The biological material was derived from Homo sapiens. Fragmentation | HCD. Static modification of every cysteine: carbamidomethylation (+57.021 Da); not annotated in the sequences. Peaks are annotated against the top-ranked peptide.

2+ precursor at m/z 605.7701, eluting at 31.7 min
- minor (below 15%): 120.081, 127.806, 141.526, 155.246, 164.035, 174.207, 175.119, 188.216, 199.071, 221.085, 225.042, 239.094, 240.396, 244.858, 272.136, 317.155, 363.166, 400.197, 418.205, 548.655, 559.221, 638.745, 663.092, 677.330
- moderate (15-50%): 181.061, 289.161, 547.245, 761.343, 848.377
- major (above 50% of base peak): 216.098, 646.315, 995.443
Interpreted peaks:
ion	m/z
y1	175.119
y2	289.161
y3	418.205
y4	547.245
y5	646.315
y6	761.343
y7	848.377
y8	995.443
b2	216.098
b3	363.166
y2-NH3	272.136
y3-H2O	400.197
b2-NH3	199.071
immonium F	120.081
Likeliest peptide: SQFSDVEENR
How sure: 0.99
Modified residues: none; Formula: C49H75N15O21; Precursor error: -0.5 ppm; Matched intensity: 79%; Source protein: Bcl-2-like protein 1 (BCL2L1, Q07817); Location: 25-34; Organism: Homo sapiens; Residues whose order the peaks leave open: S1-Q2